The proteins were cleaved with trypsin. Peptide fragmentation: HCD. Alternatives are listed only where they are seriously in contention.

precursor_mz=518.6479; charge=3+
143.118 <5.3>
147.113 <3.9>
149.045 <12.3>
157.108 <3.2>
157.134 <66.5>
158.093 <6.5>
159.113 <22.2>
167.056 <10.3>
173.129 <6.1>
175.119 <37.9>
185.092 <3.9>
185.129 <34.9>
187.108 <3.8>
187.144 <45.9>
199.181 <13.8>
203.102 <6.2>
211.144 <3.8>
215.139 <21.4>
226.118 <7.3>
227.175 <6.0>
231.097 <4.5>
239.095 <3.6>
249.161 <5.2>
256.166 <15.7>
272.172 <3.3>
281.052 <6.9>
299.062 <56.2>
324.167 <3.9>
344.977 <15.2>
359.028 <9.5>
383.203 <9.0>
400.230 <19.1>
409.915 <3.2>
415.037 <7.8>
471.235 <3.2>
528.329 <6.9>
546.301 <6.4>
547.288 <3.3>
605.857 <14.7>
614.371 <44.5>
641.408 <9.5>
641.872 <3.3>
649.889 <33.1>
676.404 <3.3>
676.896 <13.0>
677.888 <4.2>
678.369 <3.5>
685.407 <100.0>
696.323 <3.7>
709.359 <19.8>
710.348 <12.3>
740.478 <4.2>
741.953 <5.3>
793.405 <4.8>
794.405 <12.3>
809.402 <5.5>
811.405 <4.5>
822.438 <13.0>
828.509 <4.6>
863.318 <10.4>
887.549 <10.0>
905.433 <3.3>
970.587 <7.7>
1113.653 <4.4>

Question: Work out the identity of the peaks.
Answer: {"175.119": "y1 +R", "400.230": "y3 +PQ", "528.329": "y4 +K", "641.408": "y5 +L", "740.478": "y6 +V", "887.549": "y7 +F", "614.371": "y10(2+) +PSR", "649.889": "y11(2+) +A", "685.407": "y12(2+) +A", "741.953": "y13(2+) +L", "185.129": "b2 +AL", "256.166": "b3 +A", "157.108": "y1-H2O", "158.093": "y1-NH3", "383.203": "y3-NH3", "1113.653": "y9-NH3", "605.857": "y10-NH3(2+)", "676.404": "y12-H2O(2+)", "676.896": "y12-NH3(2+)", "157.134": "a2", "185.092": "internal PS", "226.118": "internal PQ"}

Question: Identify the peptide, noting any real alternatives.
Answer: ALAAPSRFVLKPQR
Reliability: very high

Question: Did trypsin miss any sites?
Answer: 1 (after R7).

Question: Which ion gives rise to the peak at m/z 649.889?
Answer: m/z 649.889, ion y11(2+), the last 11 residues (APSRFVLKPQR), charge 2+.